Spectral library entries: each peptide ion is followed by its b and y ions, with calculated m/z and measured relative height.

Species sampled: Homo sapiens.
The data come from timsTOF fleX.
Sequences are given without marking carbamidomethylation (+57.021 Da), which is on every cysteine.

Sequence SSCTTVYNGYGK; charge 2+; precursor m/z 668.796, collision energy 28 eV
#1 436.150|94 b4
#2 636.266|96 b6
#3 701.325|100 y6
#4 800.394|13 y7
#5 901.441|94 y8
#6 970.393|48 b9
#7 1002.489|40 y9
#8 1162.520|40 y10

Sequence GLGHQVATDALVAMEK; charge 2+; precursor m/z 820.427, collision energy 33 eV
#1 493.252|49 b5
#2 592.320|100 b6
#3 663.357|52 b7
#4 879.432|65 b9
#5 950.469|46 b10
#6 977.497|36 y9
#7 1048.534|89 y10

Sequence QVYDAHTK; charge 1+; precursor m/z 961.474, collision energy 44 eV
#1 456.257|67 y4
#2 571.283|53 y5
#3 577.262|42 b5
#4 714.321|100 b6
#5 734.347|58 y6
#6 815.368|42 b7
#7 833.415|82 y7

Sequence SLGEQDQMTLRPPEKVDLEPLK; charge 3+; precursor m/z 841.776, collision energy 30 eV
#1 357.250|82 y3
#2 599.376|11 y5
#3 710.912|64 y12^2
#4 817.977|75 y14^2
#5 855.928|100 b15^2
#6 889.372|62 b8
#7 962.975|96 b17^2
#8 990.420|48 b9
#9 1069.070|60 y18^2
#10 1103.504|70 b10
#11 1133.591|43 y19^2
#12 1162.102|9 y20^2

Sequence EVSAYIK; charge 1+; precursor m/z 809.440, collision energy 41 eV
#1 316.150|47 b3
#2 387.187|84 b4
#3 423.260|61 y3
#4 494.297|61 y4
#5 550.251|100 b5
#6 581.329|14 y5
#7 663.335|43 b6

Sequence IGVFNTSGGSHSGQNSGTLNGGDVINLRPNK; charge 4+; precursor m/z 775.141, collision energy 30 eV
#1 270.181|60 b3
#2 358.208|59 y3
#3 417.250|57 b4
#4 514.310|69 y4
#5 632.340|40 b6
#6 665.313|68 b14^2
#7 705.397|43 y13^2
#8 719.372|8 b7
#9 741.437|22 y6
#10 765.850|62 b16^2
#11 776.394|100 b8
#12 784.431|69 y15^2
#13 854.521|18 y7
#14 920.447|37 b10
#15 977.509|58 y19^2
#16 1021.025|37 y20^2
#17 1182.659|32 y11

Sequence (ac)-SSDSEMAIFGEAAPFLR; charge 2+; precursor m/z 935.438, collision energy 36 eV
#1 419.141|24 b4
#2 532.324|100 y4
#3 548.183|31 b5
#4 603.361|29 y5
#5 674.398|19 y6
#6 679.224|60 b6
#7 750.261|28 b7
#8 803.441|24 y7
#9 860.462|27 y8
#10 863.345|62 b8
#11 1007.531|28 y9
#12 1010.414|17 b9
#13 1067.435|6 b10
#14 1120.615|11 y10
#15 1191.652|20 y11
#16 1196.478|17 b11
#17 1267.515|8 b12
#18 1322.693|5 y12
#19 1338.552|21 b13